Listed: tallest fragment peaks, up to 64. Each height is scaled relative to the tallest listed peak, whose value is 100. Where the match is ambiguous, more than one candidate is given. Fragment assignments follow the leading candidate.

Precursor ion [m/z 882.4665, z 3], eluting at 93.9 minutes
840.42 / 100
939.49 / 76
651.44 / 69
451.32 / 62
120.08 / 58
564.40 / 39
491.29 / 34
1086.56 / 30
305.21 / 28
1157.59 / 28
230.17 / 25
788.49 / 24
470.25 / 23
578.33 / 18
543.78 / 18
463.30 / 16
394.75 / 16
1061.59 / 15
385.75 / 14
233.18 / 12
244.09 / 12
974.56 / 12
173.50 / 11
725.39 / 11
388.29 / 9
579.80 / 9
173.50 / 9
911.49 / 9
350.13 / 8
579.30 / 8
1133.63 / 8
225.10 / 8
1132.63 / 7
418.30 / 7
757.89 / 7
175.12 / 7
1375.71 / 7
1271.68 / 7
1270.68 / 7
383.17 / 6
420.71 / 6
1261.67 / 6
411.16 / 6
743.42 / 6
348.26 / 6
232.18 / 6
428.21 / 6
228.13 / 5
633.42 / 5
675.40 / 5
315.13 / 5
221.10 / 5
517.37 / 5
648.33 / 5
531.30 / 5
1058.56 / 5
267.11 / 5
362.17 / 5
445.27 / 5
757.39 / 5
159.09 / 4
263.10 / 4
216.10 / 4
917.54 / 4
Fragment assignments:
  451.32 y1 +K(tmtpro)
  564.40 y2 +L
  651.44 y3 +S
  788.49 y4 +H
  394.75 y4++
  917.54 y5 +E
  974.56 y6 +G
  1061.59 y7 +S
  531.30 y7++
  1132.63 y8 +A
  1261.67 y9 +E
  1375.71 y10 +N
  491.29 b1 +(tmtpro)-W
  578.33 b2 +S
  725.39 b3 +F
  840.42 b4 +D
  939.49 b5 +V
  1086.56 b6 +F
  1157.59 b7 +A
  1270.68 b8 +L
  633.42 y3-H2O
  385.75 y4-H2O++
  463.30 a1
  911.49 a5
  1058.56 a6
  216.10 internal ASG
  225.10 internal HS
  228.13 internal LN
  244.09 internal NE
  263.10 internal FD
  267.11 internal EH
  315.13 internal NEA
  350.13 internal SFD
  362.17 internal FDV
  411.16 internal SGEH
  428.21 internal ALNE
  120.08 immonium F
  159.09 immonium W
  305.21 cleaved tag
  1133.63 y8 iso1
  1271.68 b8 iso1
Candidates:
1) (tmtpro)-WSFDVFALNEASGEHSLK(tmtpro) [99%]
Chemical formula: C109[13C]14H183N25[15N]4O35
Precursor error: -0.2 ppm
Matched intensity: 80%
Cleavages seen: 17 of 17
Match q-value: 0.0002
Protein match: Phosphodiesterase (Pde1a, A0A8I5Y792)
Position in protein: 183-200
Observed mass: 2644.378 Da
Stretches of unproven order: none

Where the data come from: The biological material was derived from Rattus norvegicus. Conditions of this sample: material: whole brain. Protease: trypsin. Spectra from Orbitrap Fusion, fragmentation method HCD.